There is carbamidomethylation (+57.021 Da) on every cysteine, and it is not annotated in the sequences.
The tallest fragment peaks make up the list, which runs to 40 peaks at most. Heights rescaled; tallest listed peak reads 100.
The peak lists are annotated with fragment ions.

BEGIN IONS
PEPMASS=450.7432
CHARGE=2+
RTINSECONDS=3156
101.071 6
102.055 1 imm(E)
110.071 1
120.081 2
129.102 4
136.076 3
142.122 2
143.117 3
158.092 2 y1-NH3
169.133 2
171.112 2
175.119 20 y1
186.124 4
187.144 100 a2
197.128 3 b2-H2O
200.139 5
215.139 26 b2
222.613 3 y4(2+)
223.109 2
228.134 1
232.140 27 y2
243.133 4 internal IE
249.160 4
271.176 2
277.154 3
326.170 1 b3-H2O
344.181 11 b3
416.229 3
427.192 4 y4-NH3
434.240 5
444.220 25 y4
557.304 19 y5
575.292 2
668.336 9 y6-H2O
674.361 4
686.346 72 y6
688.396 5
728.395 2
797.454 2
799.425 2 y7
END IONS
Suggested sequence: TIELPDGR [0.99]
PTMs: none | Molecular formula: C38H65N11O14 | Calculated mass: 899.4712 Da | Intensity explained: 83% | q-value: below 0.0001

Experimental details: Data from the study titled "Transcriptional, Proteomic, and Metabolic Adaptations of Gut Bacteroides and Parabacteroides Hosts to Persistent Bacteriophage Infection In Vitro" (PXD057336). Enzymatic digestion was performed using trypsin. Setup: Orbitrap Exploris 480, HCD.